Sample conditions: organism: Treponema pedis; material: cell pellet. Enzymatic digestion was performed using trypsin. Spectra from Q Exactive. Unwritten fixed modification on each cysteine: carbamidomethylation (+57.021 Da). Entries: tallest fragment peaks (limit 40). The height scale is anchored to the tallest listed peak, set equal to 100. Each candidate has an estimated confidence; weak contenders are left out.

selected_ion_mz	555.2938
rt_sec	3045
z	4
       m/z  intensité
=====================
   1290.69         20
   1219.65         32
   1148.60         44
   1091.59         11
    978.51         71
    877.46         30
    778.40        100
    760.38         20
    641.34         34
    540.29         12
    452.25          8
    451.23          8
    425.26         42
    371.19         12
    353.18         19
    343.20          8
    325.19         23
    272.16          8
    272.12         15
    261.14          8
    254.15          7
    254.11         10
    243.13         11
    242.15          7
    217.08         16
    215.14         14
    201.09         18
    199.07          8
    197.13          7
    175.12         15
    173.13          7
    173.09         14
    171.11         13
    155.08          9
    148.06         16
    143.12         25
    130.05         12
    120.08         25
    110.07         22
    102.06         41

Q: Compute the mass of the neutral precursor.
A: First m/z − 1.00728, then × 4: 2217.146 Da.

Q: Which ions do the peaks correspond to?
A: 175.12 = y1+ +R, 425.26 = y3+ +HI, 540.29 = y4+ +D, 641.34 = y5+ +T, 778.40 = y6+ +H, 877.46 = y7+ +V, 978.51 = y8+ +T, 1091.59 = y9+ +I, 1219.65 = y11+ +AG, 1290.69 = y12+ +A, 201.09 = b2+ +EA, 272.12 = b3+ +A, 371.19 = b4+ +V, 760.38 = y6-H2O+, 254.11 = b3-H2O+, 353.18 = b4-H2O+, 452.25 = b5-H2O+, 102.06 = a1+, 173.09 = a2+, 343.20 = a4+, 143.12 = int. AV-CO, 171.11 = int. AV, 197.13 = int. IT-H2O, 199.07 = int. SE-H2O, 215.14 = int. IT, 217.08 = int. SE, 242.15 = int. AAV, 243.13 = int. EL, 254.15 = int. GIT-H2O, 272.16 = int. GIT, 110.07 = Imm-H

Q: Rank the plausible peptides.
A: EAAVVSELEAAGITVHTDHIR - 99%

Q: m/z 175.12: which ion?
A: The annotation at m/z 175.12 is y1+, which stands for the last residue (R), charge 1+.

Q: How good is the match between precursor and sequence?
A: Calc. m/z 555.2920, error +3.2 ppm.